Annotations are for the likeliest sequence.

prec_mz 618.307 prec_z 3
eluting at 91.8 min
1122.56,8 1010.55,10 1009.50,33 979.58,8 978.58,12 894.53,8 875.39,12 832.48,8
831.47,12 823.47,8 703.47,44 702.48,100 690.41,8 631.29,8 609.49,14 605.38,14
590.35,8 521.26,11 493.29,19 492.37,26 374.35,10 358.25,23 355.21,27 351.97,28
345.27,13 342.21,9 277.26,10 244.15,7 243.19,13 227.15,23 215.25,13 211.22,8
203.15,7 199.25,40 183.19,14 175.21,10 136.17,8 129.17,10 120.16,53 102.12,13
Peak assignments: 120.16 [F immonium], 136.17 [Y immonium], 175.21 [y1], 215.25 [a2], 243.19 [b2], 345.27 [y3], 351.97 [y6²⁺], 358.25 [b3], 374.35 [b6²⁺], 492.37 [y4], 521.26 [b4], 590.35 [a5], 605.38 [y5], 609.49 [y10-H2O²⁺], 702.48 [y6], 703.47 [y6+i], 831.47 [y7], 875.39 [b7], 978.58 [y8], 979.58 [y8+i]
Peptide candidates:
1) LEDYPEQFEPLFGLR [99%]
Calculated mass: 1851.9043 Da; Share of listed intensity explained: 61%; Bond coverage: 11 of 14; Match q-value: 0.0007; Measured neutral mass: 1851.899 Da

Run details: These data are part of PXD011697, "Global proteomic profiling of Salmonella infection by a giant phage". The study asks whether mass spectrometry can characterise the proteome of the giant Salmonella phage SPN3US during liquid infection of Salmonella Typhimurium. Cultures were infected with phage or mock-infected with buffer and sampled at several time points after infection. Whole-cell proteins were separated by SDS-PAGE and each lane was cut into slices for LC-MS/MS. Experimental condition: organism: Salmonella enterica serovar Typhimurium; material: cells; medium: M9CA medium with glucose. The enzyme used for digestion was trypsin. Acquisition was done on Orbitrap Fusion Lumos. The fragment scans are low resolution (about ±0.5 m/z).